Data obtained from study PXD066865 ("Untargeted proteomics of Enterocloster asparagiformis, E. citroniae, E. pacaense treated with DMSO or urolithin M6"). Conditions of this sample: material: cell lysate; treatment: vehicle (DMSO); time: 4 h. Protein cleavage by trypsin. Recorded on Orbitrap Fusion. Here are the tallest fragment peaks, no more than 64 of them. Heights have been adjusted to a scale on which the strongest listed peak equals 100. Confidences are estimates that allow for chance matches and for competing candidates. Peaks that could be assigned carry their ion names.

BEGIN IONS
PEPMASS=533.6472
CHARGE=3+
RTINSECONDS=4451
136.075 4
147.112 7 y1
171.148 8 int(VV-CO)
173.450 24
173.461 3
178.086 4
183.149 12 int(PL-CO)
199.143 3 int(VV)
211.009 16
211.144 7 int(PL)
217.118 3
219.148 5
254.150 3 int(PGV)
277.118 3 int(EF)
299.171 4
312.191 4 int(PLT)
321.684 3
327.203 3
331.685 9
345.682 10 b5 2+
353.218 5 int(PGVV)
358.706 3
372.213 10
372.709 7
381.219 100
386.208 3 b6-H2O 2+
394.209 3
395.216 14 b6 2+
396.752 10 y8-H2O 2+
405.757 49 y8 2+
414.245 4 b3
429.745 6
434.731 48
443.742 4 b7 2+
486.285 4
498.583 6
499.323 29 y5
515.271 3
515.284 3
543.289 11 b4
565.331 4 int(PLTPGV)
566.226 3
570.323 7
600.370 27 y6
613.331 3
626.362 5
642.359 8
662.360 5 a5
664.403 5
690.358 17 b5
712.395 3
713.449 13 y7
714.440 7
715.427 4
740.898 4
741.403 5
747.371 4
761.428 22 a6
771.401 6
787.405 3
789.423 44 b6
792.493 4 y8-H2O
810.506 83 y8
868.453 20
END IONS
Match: RKEEFVPLTPGVVK (confidence 0.99)
Elemental formula: C74H123N19O20
Mass error: +0.4 ppm
Intensity explained: 53%
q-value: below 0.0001
Organism: [Clostridium] asparagiforme